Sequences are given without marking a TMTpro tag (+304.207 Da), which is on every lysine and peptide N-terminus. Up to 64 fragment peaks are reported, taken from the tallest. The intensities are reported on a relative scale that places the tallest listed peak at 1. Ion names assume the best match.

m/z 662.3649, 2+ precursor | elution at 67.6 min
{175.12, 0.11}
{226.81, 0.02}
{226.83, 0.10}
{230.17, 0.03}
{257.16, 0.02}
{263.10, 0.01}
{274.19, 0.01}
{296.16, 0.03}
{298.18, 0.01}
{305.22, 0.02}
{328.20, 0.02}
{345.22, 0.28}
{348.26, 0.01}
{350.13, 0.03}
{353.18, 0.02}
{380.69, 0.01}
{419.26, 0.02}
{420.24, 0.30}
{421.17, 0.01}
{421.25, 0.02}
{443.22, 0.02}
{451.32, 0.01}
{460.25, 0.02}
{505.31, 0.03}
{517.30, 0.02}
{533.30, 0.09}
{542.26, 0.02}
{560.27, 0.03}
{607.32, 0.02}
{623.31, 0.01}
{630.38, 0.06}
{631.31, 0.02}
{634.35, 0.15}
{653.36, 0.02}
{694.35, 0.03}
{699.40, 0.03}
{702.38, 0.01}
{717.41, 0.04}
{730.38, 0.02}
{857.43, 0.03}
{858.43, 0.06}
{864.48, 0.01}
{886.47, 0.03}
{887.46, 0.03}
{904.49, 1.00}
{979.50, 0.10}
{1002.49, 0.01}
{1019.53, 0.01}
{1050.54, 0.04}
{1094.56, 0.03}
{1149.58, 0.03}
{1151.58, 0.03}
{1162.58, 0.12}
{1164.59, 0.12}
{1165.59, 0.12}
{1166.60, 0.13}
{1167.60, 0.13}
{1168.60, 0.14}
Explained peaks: {"175.12": "y1+ +R", "274.19": "y2+ +V", "345.22": "y3+ +A", "460.25": "y4+ +D", "607.32": "y5+ +F", "694.35": "y6+ +S", "904.49": "y8+ +PL", "420.24": "b1+ +D", "517.30": "b2+ +P", "630.38": "b3+ +L", "717.41": "b4+ +S", "864.48": "b5+ +F", "979.50": "b6+ +D", "1050.54": "b7+ +A", "257.16": "y2-NH3+", "328.20": "y3-NH3+", "443.22": "y4-NH3+", "886.47": "y8-H2O+", "887.46": "y8-NH3+", "699.40": "b4-H2O+", "653.36": "parent-H2O++", "263.10": "int(FD)", "298.18": "int(PLS)", "350.13": "int(SFD)", "421.17": "int(SFDA)", "560.27": "int(PLSFD)", "631.31": "int(PLSFDA)", "305.22": "intact tag"}
Rank 1: DPLSFDAVR
Assignment confidence: 99%
Close rivals: -
Bonds covered: 8 of 8
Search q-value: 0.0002
Protein: DNA-directed RNA polymerase subunit beta' (rpoC, Q6MJ10)
Organism: Bdellovibrio bacteriovorus

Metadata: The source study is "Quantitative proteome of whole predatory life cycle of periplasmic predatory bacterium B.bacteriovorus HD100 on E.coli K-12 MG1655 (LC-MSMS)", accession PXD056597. Species of origin: Bdellovibrio bacteriovorus HD100. Sample conditions: strain: HD100 and K-12 MG1655; material: cell pellet; genotype: wild type; medium: Ca/HEPES buffer. Peptides were produced with trypsin as the protease. MS instrument: Orbitrap Fusion Lumos.